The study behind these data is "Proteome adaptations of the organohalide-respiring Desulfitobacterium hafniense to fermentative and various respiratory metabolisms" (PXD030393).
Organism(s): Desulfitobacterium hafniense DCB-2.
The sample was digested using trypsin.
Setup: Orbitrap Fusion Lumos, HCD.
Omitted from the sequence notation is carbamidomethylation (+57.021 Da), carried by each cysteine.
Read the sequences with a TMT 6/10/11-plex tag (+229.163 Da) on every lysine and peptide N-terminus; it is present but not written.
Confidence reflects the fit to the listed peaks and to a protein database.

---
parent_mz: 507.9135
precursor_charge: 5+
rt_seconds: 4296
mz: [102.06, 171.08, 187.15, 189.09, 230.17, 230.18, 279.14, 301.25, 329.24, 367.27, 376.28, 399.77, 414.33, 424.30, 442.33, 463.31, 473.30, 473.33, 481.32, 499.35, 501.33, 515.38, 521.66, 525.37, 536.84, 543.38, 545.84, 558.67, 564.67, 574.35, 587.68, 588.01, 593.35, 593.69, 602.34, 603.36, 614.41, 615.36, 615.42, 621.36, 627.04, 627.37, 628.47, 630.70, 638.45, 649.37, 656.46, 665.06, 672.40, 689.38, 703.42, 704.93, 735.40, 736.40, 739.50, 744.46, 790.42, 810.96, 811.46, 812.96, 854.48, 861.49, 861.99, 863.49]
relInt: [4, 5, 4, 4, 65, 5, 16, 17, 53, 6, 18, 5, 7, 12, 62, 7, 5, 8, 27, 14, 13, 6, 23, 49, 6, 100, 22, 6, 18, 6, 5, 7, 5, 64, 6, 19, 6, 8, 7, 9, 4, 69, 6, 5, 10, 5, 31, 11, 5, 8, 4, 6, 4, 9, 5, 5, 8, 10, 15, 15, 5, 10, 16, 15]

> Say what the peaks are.
376.28 → y1
367.27 → y2(2+)
424.30 → y3(2+)
481.32 → y4(2+)
545.84 → y5(2+)
603.36 → y6(2+)
521.66 → y7(3+)
564.67 → y8(3+)
593.69 → y9(3+)
627.37 → y10(3+)
665.06 → y11(3+)
329.24 → b1
442.33 → b2
543.38 → b3
656.46 → b4
536.84 → y5-H2O(2+)
525.37 → b3-H2O
638.45 → b4-H2O
739.50 → b5-H2O
301.25 → a1
414.33 → a2
515.38 → a3
628.47 → a4
171.08 → int. TS-H2O
189.09 → int. TS
473.30 → int. KD
574.35 → int. SEK
602.34 → int. EKD
689.38 → int. SEKD
102.06 → imm E
230.17 → tag ion

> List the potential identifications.
  VITLTSEKDENNKK (0.99)

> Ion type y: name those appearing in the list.
y1, y2, y3, y4, y5, y6, y7, y8, y9, y10 and y11.

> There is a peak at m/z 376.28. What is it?
Peak at m/z 376.28, assigned y1: the last residue (K), charge 1+.